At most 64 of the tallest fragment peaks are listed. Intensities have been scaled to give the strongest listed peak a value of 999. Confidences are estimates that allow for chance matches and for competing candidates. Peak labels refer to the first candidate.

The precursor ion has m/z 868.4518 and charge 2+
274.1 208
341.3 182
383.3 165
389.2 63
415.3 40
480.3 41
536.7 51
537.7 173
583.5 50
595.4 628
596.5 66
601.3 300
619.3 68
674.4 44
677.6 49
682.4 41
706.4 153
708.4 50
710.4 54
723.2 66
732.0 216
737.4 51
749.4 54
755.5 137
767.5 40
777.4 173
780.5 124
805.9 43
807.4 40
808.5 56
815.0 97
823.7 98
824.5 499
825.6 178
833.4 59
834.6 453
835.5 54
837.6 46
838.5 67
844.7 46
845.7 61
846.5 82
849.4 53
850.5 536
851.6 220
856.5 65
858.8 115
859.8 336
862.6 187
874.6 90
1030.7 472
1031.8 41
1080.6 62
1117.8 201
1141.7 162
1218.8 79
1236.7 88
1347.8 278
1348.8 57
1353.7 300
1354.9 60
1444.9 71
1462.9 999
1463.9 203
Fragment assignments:
| m/z | ion |
|---|---|
| 274.1 | y3+ +PSA |
| 389.2 | y4+ +D |
| 619.3 | y6+ +TE |
| 706.4 | y7+ +S |
| 777.4 | y8+ +A |
| 874.6 | y9+ +P |
| 1141.7 | y12+ +GPL |
| 1353.7 | y14+ +PD |
| 755.5 | y15++ +R |
| 383.3 | b3+ +LLR |
| 595.4 | b5+ +PD |
| 749.4 | b7+ +GP |
| 862.6 | b8+ +L |
| 1030.7 | b10+ +PA |
| 1117.8 | b11+ +S |
| 1218.8 | b12+ +T |
| 1347.8 | b13+ +E |
| 1462.9 | b14+ +D |
| 732.0 | b14++ |
| 780.5 | b15++ +P |
| 856.5 | y9-H2O+ |
| 844.7 | b8-H2O+ |
| 845.7 | b8-NH3+ |
| 1444.9 | b14-H2O+ |
| 834.6 | a8+ |
| 859.8 | precursor-H2O++ |
| 596.5 | b5+ 13C |
| 1031.8 | b10+ 13C |
| 1348.8 | b13+ 13C |
| 1354.9 | y14+ 13C |
| 1463.9 | b14+ 13C |
Proposed sequence: LLRPDGPLPASTEDPSA
Reliability: 0.99
Chemical formula: C75H122N20O27; Share of listed intensity explained: 63%; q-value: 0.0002; Order not fixed by the main ion series: P4-D5, G6-P7, S16-A17

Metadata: Derived from Acidithiobacillus caldus. Recorded for this sample: strain: DSM 8584; genome: GCF_000175575.2; setting: axenic continuous culture, 38 °C; medium: Mackintosh basal salt medium with 5 mM potassium tetrathionate, pH 2.0. Digested with trypsin. Instrument: LTQ Orbitrap Elite (fragmentation by CID). Expect fragment mass errors of up to 0.5 m/z.